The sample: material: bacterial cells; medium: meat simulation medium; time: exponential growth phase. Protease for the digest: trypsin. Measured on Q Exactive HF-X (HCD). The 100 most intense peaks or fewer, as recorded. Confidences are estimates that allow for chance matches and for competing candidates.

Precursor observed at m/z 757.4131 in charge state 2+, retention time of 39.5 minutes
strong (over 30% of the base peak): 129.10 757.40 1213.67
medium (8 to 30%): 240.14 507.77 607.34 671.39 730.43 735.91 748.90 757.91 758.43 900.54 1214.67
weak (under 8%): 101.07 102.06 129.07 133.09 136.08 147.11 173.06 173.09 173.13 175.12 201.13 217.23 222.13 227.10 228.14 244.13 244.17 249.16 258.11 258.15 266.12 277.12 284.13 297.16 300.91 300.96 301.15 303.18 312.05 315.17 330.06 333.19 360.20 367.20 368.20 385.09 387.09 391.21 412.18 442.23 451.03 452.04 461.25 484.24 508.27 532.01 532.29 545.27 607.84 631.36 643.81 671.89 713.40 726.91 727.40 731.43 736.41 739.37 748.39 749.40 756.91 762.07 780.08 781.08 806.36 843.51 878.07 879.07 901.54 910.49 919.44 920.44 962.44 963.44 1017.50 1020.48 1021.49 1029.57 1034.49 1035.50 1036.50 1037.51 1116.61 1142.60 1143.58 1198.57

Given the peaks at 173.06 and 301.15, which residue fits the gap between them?
The gap comes to 128.09. The residue that fits is lysine (K), residue mass 128.09.

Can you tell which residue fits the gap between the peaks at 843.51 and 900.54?
The peaks are 57.03 apart, matching glycine (G) with residue mass 57.02.

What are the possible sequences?
[Carbamyl]-EKPSEGIVVATGAGR
ID confidence: 0.90

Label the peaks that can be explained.
immonium E at 102.06; b1+ at 173.06; y1+ at 175.12; b2-NH3+ at 284.13; b2+ at 301.15; y3+ at 303.18; y4+ at 360.20; b8++ at 442.23; y5+ at 461.25; y6+ at 532.29; y13++ at 607.34; y13++ isotope at 607.84; y7+ at 631.36; y14++ at 671.39; y14++ isotope at 671.89; y8-NH3+ at 713.40; y8+ at 730.43; y8+ isotope at 731.43; prec-H2O++ at 748.39; prec-NH3++ at 748.90; prec-NH3++ isotope at 749.40; y9+ at 843.51; y10+ at 900.54; y10+ isotope at 901.54; y11+ at 1029.57; y12+ at 1116.61; y13+ at 1213.67; y13+ isotope at 1214.67

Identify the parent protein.
Co-chaperonin GroES (groES, A0A2X0S2Z3, Brochothrix thermosphacta), residues 32 to 46.

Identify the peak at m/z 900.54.
At m/z 900.54: y10+, corresponding to the last 10 residues (GIVVATGAGR), charge 1+.

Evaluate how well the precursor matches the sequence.
Error in ppm: +14.5 (calculated m/z 757.4021).

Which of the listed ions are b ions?
b1, b2 and b8.